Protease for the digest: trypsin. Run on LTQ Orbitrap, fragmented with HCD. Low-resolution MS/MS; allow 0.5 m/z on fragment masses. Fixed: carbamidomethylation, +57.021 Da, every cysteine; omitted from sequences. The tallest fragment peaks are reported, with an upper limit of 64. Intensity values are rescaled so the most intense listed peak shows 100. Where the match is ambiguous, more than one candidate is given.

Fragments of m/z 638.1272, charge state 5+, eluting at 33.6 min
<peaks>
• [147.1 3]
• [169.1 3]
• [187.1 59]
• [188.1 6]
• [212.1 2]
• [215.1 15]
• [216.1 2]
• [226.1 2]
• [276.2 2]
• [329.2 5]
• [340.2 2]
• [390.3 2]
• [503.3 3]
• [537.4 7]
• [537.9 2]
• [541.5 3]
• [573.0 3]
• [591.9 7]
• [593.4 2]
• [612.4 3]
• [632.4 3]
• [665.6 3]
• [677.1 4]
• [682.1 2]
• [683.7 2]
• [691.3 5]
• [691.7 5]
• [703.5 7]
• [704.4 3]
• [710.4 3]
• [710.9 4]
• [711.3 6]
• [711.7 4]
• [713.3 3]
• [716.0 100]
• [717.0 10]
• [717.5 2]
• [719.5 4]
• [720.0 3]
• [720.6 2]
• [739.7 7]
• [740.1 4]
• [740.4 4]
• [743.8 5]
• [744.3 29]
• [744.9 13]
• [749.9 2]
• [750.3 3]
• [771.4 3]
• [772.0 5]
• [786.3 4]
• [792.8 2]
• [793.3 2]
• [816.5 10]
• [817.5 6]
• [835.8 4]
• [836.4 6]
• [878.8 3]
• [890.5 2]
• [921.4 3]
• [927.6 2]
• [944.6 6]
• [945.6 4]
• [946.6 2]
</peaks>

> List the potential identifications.
DVNPGAKEETPGQRPVVTETHQLAELNEK
ID confidence: firm

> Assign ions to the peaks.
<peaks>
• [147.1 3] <y1>
• [169.1 3] <unknown>
• [187.1 59] <a2>
• [188.1 6] <unknown>
• [212.1 2] <unknown>
• [215.1 15] <b2>
• [216.1 2] <unknown>
• [226.1 2] <unknown>
• [276.2 2] <y2>
• [329.2 5] <b3>
• [340.2 2] <unknown>
• [390.3 2] <y3>
• [503.3 3] <y4>
• [537.4 7] <unknown>
• [537.9 2] <unknown>
• [541.5 3] <unknown>
• [573.0 3] <unknown>
• [591.9 7] <unknown>
• [593.4 2] <unknown>
• [612.4 3] <unknown>
• [632.4 3] <y5>
• [665.6 3] <unknown>
• [677.1 4] <unknown>
• [682.1 2] <unknown>
• [683.7 2] <unknown>
• [691.3 5] <unknown>
• [691.7 5] <unknown>
• [703.5 7] <y6>
• [704.4 3] <y6 isotope>
• [710.4 3] <unknown>
• [710.9 4] <unknown>
• [711.3 6] <unknown>
• [711.7 4] <unknown>
• [713.3 3] <unknown>
• [716.0 100] <y19+++>
• [717.0 10] <unknown>
• [717.5 2] <unknown>
• [719.5 4] <unknown>
• [720.0 3] <unknown>
• [720.6 2] <unknown>
• [739.7 7] <unknown>
• [740.1 4] <unknown>
• [740.4 4] <b14++>
• [743.8 5] <unknown>
• [744.3 29] <unknown>
• [744.9 13] <unknown>
• [749.9 2] <unknown>
• [750.3 3] <unknown>
• [771.4 3] <unknown>
• [772.0 5] <unknown>
• [786.3 4] <unknown>
• [792.8 2] <unknown>
• [793.3 2] <unknown>
• [816.5 10] <y7>
• [817.5 6] <y7 isotope>
• [835.8 4] <unknown>
• [836.4 6] <unknown>
• [878.8 3] <unknown>
• [890.5 2] <unknown>
• [921.4 3] <unknown>
• [927.6 2] <unknown>
• [944.6 6] <y8>
• [945.6 4] <y8 isotope>
• [946.6 2] <unknown>
</peaks>

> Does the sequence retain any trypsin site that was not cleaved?
1: after K7.

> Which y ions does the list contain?
y1, y2, y3, y4, y5, y6, y7, y8 and y19.

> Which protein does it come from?
Serine/arginine repetitive matrix protein 2 (Srrm2, Q8BTI8), residues 102 to 130.

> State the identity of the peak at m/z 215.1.
Identity of m/z 215.1: b2 - the first 2 residues (DV), charge 1+.